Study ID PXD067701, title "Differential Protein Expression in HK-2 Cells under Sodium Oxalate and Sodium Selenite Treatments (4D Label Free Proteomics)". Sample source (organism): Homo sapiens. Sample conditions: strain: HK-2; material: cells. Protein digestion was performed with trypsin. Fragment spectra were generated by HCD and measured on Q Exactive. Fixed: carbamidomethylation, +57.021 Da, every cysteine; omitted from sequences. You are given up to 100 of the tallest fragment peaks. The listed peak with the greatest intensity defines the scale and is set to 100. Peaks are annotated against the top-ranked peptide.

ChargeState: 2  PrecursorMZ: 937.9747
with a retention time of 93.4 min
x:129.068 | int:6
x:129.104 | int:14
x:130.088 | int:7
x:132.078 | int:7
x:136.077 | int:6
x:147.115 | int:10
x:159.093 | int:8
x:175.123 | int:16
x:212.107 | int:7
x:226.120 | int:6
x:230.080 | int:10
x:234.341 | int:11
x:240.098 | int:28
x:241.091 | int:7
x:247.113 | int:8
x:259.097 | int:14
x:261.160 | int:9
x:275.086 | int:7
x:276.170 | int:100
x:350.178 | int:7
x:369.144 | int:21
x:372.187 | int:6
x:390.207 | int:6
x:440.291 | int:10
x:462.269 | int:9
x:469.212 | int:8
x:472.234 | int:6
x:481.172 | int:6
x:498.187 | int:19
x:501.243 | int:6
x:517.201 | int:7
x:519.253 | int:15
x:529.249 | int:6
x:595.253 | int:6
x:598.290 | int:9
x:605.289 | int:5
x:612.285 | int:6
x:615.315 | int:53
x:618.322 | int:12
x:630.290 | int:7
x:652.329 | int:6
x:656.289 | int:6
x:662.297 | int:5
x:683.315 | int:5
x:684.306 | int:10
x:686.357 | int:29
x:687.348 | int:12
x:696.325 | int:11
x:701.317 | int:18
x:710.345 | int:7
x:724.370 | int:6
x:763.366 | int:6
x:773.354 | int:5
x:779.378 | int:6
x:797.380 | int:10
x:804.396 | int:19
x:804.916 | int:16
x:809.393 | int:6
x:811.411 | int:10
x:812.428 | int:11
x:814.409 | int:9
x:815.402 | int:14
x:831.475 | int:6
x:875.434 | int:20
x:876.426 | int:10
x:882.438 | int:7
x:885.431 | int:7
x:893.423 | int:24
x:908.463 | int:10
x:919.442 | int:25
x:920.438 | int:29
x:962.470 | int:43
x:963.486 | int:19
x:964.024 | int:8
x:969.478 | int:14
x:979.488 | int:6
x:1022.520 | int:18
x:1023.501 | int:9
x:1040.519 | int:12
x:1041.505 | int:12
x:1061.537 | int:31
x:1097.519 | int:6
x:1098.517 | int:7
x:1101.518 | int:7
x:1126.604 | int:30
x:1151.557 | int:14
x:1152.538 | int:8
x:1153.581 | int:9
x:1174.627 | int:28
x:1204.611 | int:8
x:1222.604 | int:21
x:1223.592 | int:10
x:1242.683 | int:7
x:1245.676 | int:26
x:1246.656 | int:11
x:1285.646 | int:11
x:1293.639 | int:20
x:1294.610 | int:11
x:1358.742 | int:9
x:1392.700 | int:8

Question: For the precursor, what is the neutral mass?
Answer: Taking the proton mass 1.00728 off the m/z and then multiplying by 2 gives 1873.935 Da.

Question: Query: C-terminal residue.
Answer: Lysine, symbol K.

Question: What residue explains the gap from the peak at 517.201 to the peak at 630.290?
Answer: Gap of 113.089 observed, consistent with residue mass 113.084 for leucine or isoleucine (L/I).

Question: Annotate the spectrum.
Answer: 147.115 (y1), 615.315 (y5), 686.357 (y6), 815.402 (y7), 962.470 (y8), 1061.537 (y9), 1174.627 (y10), 1245.676 (y11), 1358.742 (y12), 230.080 (b2), 517.201 (b5), 630.290 (b6), 701.317 (b7), 814.409 (b8), 129.104 (y1-H2O), 130.088 (y1-NH3), 501.243 (y4-NH3), 598.290 (y5-NH3), 683.315 (b7-H2O), 797.380 (b8-NH3), 469.212 (int. PNQE)

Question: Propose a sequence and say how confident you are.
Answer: DNADTLALVFEAPNQEK (confidence 99%)

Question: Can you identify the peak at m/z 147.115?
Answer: Ion y1 is the peak at m/z 147.115: the last residue (K), charge 1+.